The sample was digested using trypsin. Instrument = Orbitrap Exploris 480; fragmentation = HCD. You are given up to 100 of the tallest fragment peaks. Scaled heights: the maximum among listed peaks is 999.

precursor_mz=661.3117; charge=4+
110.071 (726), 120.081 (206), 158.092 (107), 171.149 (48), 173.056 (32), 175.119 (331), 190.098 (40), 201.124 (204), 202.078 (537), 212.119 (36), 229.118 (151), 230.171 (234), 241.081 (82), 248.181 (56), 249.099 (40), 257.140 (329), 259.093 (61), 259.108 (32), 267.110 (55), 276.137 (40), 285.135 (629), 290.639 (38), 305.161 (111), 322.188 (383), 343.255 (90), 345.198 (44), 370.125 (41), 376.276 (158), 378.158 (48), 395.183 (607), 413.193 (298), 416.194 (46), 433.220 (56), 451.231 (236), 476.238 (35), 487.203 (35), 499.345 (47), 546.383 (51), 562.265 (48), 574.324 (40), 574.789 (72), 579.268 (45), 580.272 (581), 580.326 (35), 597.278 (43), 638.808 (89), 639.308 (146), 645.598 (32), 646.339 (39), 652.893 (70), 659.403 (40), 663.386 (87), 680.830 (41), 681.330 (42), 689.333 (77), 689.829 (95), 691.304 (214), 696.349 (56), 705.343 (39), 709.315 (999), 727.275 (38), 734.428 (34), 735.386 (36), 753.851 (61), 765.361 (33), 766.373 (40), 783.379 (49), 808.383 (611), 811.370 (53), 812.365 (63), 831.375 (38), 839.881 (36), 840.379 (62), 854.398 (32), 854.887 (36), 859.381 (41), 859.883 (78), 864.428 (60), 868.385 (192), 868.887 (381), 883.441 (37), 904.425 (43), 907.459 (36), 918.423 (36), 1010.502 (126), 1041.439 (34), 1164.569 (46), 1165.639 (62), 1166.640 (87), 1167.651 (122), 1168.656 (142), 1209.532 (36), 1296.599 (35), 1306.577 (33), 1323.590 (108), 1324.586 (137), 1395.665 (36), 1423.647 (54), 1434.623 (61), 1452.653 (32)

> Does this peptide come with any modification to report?
Nope.

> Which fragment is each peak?
* 709.32 = y5
* 110.07 = imm H
* 285.14 = b2
* 808.38 = y6
* 395.18 = b3-H2O
* 580.27 = y4
* 322.19 = y2
* 868.89 = b16²⁺ iso1
* 175.12 = y1
* 257.14 = a2
* 413.19 = b3
* 451.23 = y3
* 691.30 = y5-H2O
* 120.08 = imm F
* 201.12 = VE-CO internal
* 868.39 = b16²⁺
* 229.12 = VE internal
* 1010.50 = b9
* 305.16 = y2-NH3
* 158.09 = y1-NH3
* 689.83 = b12²⁺ iso1
* 638.81 = b11²⁺
* 241.08 = EE-H2O internal
* 859.88 = b16-H2O²⁺ iso1
* 689.33 = b12²⁺
* 840.38 = b15²⁺ iso1
* 753.85 = b13²⁺
* 259.09 = EE internal
* 433.22 = y3-H2O
* 696.35 = b6
* 267.11 = HE internal
* 811.37 = b14²⁺
* 783.38 = b7
* 562.27 = y4-H2O
* 597.28 = b5
* 859.38 = b16-H2O²⁺
* 276.14 = FQ internal
* 249.10 = HE-H2O internal
* 290.64 = y4²⁺
* 907.46 = y7
* 839.88 = b15²⁺
* 487.20 = VEEE internal
* 765.36 = b7-H2O
* 173.06 = DG internal

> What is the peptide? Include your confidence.
HFQPSVSVQHETEDGGVVEEEFR
Assignment confidence: 90%

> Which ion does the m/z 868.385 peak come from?
m/z 868.385 is b16²⁺: the first 16 residues (HFQPSVSVQHETEDGG), charge 2+.

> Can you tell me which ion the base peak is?
What appears at m/z 709.315 is y5, namely the last 5 residues (EEEFR), charge 1+.